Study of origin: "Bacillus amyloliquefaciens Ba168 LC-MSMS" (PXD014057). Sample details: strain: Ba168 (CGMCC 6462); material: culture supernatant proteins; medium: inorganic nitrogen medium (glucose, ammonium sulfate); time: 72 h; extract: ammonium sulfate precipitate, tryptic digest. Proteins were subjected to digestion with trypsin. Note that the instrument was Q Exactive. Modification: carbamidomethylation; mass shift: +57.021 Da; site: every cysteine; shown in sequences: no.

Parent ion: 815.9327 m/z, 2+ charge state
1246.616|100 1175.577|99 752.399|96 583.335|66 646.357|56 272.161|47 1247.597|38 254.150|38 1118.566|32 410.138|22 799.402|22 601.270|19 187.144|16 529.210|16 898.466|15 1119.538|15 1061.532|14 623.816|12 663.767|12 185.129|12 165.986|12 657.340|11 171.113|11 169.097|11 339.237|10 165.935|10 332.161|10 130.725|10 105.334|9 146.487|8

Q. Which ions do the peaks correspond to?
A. 583.335 is y5, 799.402 is y7 +TD, 898.466 is y8 +V, 1061.532 is y9 +Y, 1118.566 is y10 +G, 1175.577 is y11 +G, 1246.616 is y12 +A, 623.816 is y12 2+, 171.113 is b2 +IG, 272.161 is b3 +T, 254.150 is b3-H2O, 185.129 is int IA

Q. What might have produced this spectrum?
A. IGTIAGGYVTDGHITR
Confidence: confident, 99%
Not ruled out: none

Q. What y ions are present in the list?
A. y5, y7, y8, y9, y10, y11 and y12.